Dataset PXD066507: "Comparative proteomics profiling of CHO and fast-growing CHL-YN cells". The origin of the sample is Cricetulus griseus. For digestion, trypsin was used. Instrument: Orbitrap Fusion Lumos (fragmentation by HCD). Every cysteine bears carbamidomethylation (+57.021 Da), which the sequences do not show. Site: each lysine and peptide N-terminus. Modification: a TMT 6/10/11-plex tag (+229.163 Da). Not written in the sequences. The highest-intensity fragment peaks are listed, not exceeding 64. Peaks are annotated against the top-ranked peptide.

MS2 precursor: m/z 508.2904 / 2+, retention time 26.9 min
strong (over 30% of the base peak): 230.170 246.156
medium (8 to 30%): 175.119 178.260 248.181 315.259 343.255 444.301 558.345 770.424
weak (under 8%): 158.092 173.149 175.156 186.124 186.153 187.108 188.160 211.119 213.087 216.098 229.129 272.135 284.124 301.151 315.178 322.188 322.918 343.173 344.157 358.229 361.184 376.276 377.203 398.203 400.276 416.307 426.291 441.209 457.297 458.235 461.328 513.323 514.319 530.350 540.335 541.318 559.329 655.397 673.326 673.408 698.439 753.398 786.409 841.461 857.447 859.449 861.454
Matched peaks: 175.119 = y1 | 246.156 = y2 | 361.184 = y3 | 458.235 = y4 | 673.326 = y6 | 343.255 = b1 | 444.301 = b2 | 558.345 = b3 | 655.397 = b4 | 770.424 = b5 | 841.461 = b6 | 158.092 = y1-NH3 | 229.129 = y2-NH3 | 343.173 = y3-H2O | 344.157 = y3-NH3 | 441.209 = y4-NH3 | 426.291 = b2-H2O | 540.335 = b3-H2O | 541.318 = b3-NH3 | 753.398 = b5-NH3 | 315.259 = a1 | 416.307 = a2 | 530.350 = a3 | 213.087 = internal PN[Deamidated] | 216.098 = internal TN | 284.124 = internal PN[Deamidated]A | 230.170 = whole tag
ID: ITNPN[Deamidated]AR, fairly high
Modified residues: deamidation on N5
Chemical formula: C40[13C]4H75N12[15N]O14
Calculated mass: 1014.5661 Da
Intensity explained: 80%
Bonds covered: 6 of 6
Measured neutral mass: 1014.566 Da
Order not fixed by the main ion series: none